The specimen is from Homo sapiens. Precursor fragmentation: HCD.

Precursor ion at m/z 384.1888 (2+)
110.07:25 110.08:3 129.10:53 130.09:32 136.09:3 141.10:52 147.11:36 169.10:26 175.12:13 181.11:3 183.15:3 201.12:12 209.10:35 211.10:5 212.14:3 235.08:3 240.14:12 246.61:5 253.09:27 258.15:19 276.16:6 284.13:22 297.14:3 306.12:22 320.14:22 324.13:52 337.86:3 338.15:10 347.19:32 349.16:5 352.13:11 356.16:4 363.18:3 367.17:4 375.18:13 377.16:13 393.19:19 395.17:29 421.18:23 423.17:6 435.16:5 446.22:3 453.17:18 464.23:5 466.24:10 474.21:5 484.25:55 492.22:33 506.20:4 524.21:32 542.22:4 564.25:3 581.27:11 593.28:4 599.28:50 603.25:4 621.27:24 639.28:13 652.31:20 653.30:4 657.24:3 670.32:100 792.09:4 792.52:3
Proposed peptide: PADHAEK, confident
Modified residues: none; Theoretical neutral mass: 766.3610 Da; Share of listed intensity explained: 81%; Bond coverage: 6 of 6; Protein: WW domain-containing adapter protein with coiled-coil (WAC, Q9BTA9); Precursor neutral mass: 766.363 Da; Residues whose order the peaks leave open: none
Labelled peaks: immonium H at 110.07 | y1-18 at 129.10 | y1-17 at 130.09 | a2 at 141.10 | y1 at 147.11 | b2 at 169.10 | int(HA-28) at 181.11 | int(HA) at 209.10 | b4^2 at 211.10 | b5^2 at 246.61 | int(DH) at 253.09 | y2-18 at 258.15 | y2 at 276.16 | b3 at 284.13 | int(HAE-18) at 320.14 | int(ADH) at 324.13 | int(HAE) at 338.15 | y3 at 347.19 | precursor-18^2 at 375.18 | a4 at 393.19 | int(ADHA) at 395.17 | b4 at 421.18 | int(DHAE) at 453.17 | a5 at 464.23 | y4-18 at 466.24 | b5-18 at 474.21 | y4 at 484.25 | b5 at 492.22 | y5-18 at 581.27 | y5 at 599.28 | b6-18 at 603.25 | b6 at 621.27 | y6-18 at 652.31 | y6 at 670.32